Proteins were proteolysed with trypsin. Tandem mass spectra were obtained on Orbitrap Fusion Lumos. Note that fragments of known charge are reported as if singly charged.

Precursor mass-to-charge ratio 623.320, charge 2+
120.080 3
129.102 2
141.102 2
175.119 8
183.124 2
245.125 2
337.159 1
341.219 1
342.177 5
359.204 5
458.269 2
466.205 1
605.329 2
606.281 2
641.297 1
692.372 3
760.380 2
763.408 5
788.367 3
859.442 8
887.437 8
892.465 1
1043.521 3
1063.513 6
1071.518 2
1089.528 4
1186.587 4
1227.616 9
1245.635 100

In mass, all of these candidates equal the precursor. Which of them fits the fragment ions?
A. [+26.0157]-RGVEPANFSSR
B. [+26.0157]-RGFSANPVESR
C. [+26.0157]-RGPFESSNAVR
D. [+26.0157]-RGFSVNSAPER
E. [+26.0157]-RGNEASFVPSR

E - [+26.0157]-RGNEASFVPSR.

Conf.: highly likely
Fragment assignments: 175.12 y1+, 359.20 y3+, 458.27 y4+, 692.37 y6+, 763.41 y7+, 1063.51 y10+, 183.12 b1+, 641.30 b6+, 788.37 b7+, 887.44 b8+, 1071.52 b10+, 245.13 y2-NH3+, 342.18 y3-NH3+, 337.16 b3-NH3+, 466.21 b4-NH3+, 859.44 a8+, 1043.52 a10+, 1245.64 precursor+, 120.08 F immonium